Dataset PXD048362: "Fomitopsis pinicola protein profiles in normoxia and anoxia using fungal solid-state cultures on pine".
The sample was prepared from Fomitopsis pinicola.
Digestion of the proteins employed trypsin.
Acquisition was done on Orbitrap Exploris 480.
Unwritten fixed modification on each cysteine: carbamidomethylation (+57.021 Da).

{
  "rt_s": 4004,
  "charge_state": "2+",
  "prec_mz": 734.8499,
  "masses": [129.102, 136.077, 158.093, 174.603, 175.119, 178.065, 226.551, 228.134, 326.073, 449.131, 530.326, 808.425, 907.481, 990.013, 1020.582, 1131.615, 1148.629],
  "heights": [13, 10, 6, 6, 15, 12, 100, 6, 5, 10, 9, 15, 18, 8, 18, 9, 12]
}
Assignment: CCQLVYDELIR [0.99]
Modified residues: only the fixed ones
Formula: C62H101N17O20S2
Theoretical neutral mass: 1467.6850 Da
Precursor error: +0.2 ppm
Share of listed intensity explained: 45%
Bonds covered: 6 of 10
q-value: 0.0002
Observed mass: 1467.685 Da
Residues whose order the peaks leave open: Y6-D7, E8-I10
Fragment assignments:
Imm-Y	136.077
y_1-NH3	158.093
y_1	175.119
b_3	449.131
y_4	530.326
y_6	808.425
y_7	907.481
y_8	1020.582
y_9-NH3	1131.615
y_9	1148.629